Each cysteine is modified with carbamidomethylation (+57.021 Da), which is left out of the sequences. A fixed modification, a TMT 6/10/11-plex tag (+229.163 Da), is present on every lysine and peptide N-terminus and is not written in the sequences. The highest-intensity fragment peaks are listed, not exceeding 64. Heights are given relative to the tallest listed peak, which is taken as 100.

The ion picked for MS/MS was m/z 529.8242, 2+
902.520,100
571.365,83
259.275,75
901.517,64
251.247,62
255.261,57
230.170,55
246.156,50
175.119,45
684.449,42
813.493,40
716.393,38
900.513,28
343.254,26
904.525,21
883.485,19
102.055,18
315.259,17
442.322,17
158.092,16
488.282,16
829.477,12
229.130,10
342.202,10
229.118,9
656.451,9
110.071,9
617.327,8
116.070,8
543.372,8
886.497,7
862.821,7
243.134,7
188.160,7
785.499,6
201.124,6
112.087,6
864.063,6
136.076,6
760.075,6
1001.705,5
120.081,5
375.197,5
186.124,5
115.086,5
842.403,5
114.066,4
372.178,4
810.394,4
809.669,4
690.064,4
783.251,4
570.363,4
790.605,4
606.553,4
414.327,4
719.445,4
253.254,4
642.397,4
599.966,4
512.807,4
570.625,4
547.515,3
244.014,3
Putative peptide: IVELEAR, near certain
Modified residues: only the fixed ones | Monoisotopic mass: 1057.6334 Da | Intensity explained: 47% | Bonds covered: 6 of 6 | Source protein: Coiled-coil domain-containing protein 170 (MGAL_10B083858, A0A8B6BSQ3) | Protein positions: 243-249 | Protein's organism: Mytilus galloprovincialis | Stretches of unproven order: none
Peak annotations:
ion	m/z
imm E	102.055
imm R-NH3	112.087
y(1)-NH3	158.092
y(1)	175.119
y(2)-NH3	229.130
intact tag	230.170
y(2)	246.156
a(1)	315.259
int. VEL	342.202
b(1)	343.254
int. ELE	372.178
y(3)	375.197
a(2)	414.327
b(2)	442.322
y(4)	488.282
a(3)	543.372
b(3)	571.365
y(5)	617.327
a(4)	656.451
b(4)	684.449
y(6)	716.393
a(5)	785.499
b(5)	813.493

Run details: The sample is from Mytilus galloprovincialis. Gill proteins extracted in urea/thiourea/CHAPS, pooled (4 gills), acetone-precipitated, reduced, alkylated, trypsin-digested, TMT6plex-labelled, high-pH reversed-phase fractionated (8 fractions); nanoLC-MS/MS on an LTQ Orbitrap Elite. Conditions of this sample: run type: fraction series; material: gills; mixed conditions: control, solvent control (acetone) and TDCPP 10 µg/L at 7 and 28 days; extract: high pH reversed-phase peptide fraction; fraction: fraction 3. Proteolytic enzyme: trypsin. The spectra were recorded on LTQ Orbitrap Elite.